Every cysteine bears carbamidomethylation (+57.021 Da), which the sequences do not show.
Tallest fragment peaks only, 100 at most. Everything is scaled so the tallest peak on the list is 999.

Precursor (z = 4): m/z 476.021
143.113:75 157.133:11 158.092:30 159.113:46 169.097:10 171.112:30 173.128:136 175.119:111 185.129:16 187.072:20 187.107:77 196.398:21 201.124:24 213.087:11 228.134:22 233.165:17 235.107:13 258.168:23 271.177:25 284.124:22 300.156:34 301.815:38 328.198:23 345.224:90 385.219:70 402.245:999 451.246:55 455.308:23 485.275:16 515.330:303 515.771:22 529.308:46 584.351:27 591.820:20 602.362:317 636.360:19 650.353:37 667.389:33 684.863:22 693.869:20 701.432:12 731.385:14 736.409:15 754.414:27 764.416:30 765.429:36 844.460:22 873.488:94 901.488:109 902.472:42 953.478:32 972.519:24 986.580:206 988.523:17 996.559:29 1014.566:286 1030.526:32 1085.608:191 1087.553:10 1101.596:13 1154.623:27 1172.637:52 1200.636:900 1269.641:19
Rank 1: GLKRPDSFLADVSLGGLR, 99%
Mods: none
Monoisotopic mass: 1900.0530 Da
Explained intensity: 89%
Backbone bonds with an ion: 13 of 17
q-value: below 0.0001
Protein: Vacuolar protein sorting-associated protein (SMACR_09548, A0A8S8ZY54)
Location: 514-531
Species: Sordaria macrospora
Precursor neutral mass: 1900.055 Da
Residues the ladder does not order: G1-L2, K3-R4, P5-D6, G16-L17
Fragment matches:
402.245  y4
1200.636  b11
602.362  y6
515.330  y5
1014.566  b9
986.580  a9
1085.608  b10
173.128  internal-SL-CO
175.119  y1
901.488  b8
873.488  a8
345.224  y3
187.107  internal-VS
385.219  y4-NH3
451.246  b8 2+
1172.637  a11
159.113  internal-VS-CO
650.353  b12 2+
300.156  internal-LAD
667.389  b6
171.112  b2
158.092  y1-NH3
996.559  b9-H2O
584.351  y6-H2O
754.414  b7
271.177  y2-NH3
201.124  internal-SL
455.308  b4
258.168  y5 2+
328.198  y3-NH3
684.863  b13-H2O 2+
228.134  internal-LGG
187.072  internal-AD
693.869  b13 2+
591.820  b11-H2O 2+
185.129  internal-LA
736.409  b7-H2O
235.107  internal-SF
701.432  y7
157.133  internal-LA-CO
213.087  internal-PD
169.097  internal-VS-H2O

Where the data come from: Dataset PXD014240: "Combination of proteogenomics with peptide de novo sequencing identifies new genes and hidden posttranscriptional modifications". Sample origin: Sordaria macrospora. Enzyme: trypsin.